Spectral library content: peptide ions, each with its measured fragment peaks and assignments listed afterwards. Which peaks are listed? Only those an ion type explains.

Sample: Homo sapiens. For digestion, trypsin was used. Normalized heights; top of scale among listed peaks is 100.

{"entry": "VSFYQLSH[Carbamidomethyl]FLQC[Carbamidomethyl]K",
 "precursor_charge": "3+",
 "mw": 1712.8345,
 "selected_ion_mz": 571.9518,
 "mz": [307.145, 316.167, 417.191, 439.199, 445.220, 488.737, 510.243, 536.275, 542.273, 545.276, 548.287, 600.302, 600.798, 609.311, 609.815, 625.303, 690.838, 695.350, 764.377, 807.884, 976.457, 1089.556, 1217.592],
 "height": [23, 29, 12, 32, 20, 16, 14, 13, 12, 14, 22, 21, 43, 43, 53, 19, 85, 17, 76, 100, 36, 22, 13],
 "assignment": ["y(2)+", "b(3)-H2O+", "y(3)-H2O+", "internal FYQ", "y(6)++", "y(7)++", "b(8)++", "y(8)-H2O++", "internal LSH[Carbamidomethyl]F", "y(8)++", "y(4)+", "y(9)-H2O++", "y(9)-NH3++", "y(9)++", "y(9)++ isotope", "b(5)+", "y(10)++", "y(5)+", "y(11)++", "y(12)++", "y(7)+", "y(8)+", "y(9)+"]}
Certainty: 0.90